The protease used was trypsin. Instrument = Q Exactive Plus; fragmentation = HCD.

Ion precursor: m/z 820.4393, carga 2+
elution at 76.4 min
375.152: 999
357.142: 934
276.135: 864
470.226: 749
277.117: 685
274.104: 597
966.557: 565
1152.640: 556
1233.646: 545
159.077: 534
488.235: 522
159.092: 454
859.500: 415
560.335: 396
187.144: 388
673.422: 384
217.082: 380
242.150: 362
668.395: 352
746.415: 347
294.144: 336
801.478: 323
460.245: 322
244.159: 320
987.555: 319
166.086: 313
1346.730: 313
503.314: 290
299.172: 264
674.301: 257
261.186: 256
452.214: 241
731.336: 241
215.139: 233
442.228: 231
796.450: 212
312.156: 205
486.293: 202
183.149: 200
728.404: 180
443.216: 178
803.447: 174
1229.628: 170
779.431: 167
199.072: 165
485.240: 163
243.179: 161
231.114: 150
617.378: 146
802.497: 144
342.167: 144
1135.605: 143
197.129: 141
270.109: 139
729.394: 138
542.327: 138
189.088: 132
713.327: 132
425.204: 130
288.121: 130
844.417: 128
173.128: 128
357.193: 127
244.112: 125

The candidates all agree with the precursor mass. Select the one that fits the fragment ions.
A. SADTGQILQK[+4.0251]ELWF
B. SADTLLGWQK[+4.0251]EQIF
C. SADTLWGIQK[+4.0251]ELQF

C = SADTLWGIQK[+4.0251]ELQF. Matched b and y ions: 4 for A, 10 for B and 14 for C.

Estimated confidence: almost certain, 99%
Interpreted peaks:
- y1, 166.086
- y2, 294.144
- y5, 668.395
- y6, 796.450
- y8, 966.557
- y9, 1152.640
- b2, 159.077
- b3, 274.104
- b4, 375.152
- b5, 488.235
- b7, 731.336
- b8, 844.417
- b11, 1233.646
- b12, 1346.730
- y2-H2O, 276.135
- y2-NH3, 277.117
- y6-NH3, 779.431
- y9-NH3, 1135.605
- b4-H2O, 357.142
- b5-H2O, 470.226
- b7-H2O, 713.327
- internal TL-CO, 187.144
- internal DT-CO, 189.088
- internal TL-H2O, 197.129
- internal DT-H2O, 199.072
- internal TL, 215.139
- internal DT, 217.082
- internal IQ, 242.150
- internal QK[+4.0251], 261.186
- internal ADT-H2O, 270.109
- internal ADT, 288.121
- internal GIQ, 299.172
- internal LWG, 357.193
- internal IQK[+4.0251]E, 503.314
- W immonium, 159.092